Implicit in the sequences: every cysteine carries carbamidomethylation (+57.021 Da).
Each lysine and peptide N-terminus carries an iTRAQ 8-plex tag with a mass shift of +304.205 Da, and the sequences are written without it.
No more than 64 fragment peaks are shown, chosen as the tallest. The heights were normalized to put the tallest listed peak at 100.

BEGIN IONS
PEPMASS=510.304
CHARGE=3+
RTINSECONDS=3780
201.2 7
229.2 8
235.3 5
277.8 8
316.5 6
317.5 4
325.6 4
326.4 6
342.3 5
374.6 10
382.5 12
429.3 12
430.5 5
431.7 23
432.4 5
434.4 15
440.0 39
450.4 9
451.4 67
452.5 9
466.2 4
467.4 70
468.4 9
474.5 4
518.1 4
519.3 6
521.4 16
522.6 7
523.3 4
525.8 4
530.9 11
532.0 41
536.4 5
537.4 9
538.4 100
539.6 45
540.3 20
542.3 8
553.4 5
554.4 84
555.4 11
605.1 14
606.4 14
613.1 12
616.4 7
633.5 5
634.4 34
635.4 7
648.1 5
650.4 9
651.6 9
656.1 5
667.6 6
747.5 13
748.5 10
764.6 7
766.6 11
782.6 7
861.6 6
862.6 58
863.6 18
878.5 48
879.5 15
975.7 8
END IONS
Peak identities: y1 +K = 451.4, b4 = 764.6, y1-NH3 = 434.4, y5^2 or b5^2 = 440.0, b3-NH3 or y3-NH3 = 634.4, y3 or b3 = 651.6, y5 or b5 = 878.5, y1 isotope = 452.5
Proposed sequence: FQALNAEK
Conf.: 50%
Measured neutral mass: 1527.890 Da

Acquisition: The biological source of the sample is Rattus rattus. Conditions of this sample: material: INS-1E insulinoma cells; strain: INS-1E. The protease here was trypsin. Fragment spectra were generated by CID and measured on LTQ Orbitrap Velos. Fragment m/z values are accurate only to about 0.5.